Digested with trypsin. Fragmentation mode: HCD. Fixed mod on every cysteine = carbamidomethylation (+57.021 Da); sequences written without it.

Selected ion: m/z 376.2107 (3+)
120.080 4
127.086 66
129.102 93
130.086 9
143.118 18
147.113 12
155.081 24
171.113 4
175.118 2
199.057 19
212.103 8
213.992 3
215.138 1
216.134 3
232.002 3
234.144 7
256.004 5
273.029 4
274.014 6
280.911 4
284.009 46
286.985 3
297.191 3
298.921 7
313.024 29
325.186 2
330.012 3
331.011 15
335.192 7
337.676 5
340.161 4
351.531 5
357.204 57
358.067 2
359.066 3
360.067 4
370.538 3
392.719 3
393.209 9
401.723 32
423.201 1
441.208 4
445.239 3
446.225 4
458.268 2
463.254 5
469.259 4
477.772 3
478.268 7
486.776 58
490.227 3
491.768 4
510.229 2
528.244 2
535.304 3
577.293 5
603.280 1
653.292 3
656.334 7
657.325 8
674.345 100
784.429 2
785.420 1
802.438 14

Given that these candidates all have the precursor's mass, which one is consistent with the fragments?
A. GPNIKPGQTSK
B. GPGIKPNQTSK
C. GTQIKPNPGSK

B - GPGIKPNQTSK. Matching b and y ions: 7 for A, 15 for B and 3 for C.

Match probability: 99%
Ions assigned: y6 = 674.345 | y1-H2O = 129.102 | a2 = 127.086 | y9^2+ = 486.776 | y10^3+ = 357.204 | y7^2+ = 401.723 | b2 = 155.081 | GI-CO internal = 143.118 | y7 = 802.438 | y1 = 147.113 | y7-NH3^2+ = 393.209 | y1-NH3 = 130.086 | b3 = 212.103 | y6-NH3 = 657.325 | y6-H2O = 656.334 | y3 = 335.192 | y2 = 234.144 | y4 = 463.254 | y6^2+ = 337.676 | y5 = 577.293 | y4-NH3 = 446.225 | PNQT internal = 441.208 | PNQ internal = 340.161 | GI internal = 171.113 | precursor-NH3^3+ = 370.538 | y10^2+ = 535.304 | y4-H2O = 445.239 | y2-H2O = 216.134 | y7-H2O^2+ = 392.719 | y9-H2O^2+ = 477.772 | a4 = 297.191 | y7-H2O = 784.429 | PNQTS internal = 528.244 | b4 = 325.186 | y8^2+ = 458.268 | y7-NH3 = 785.420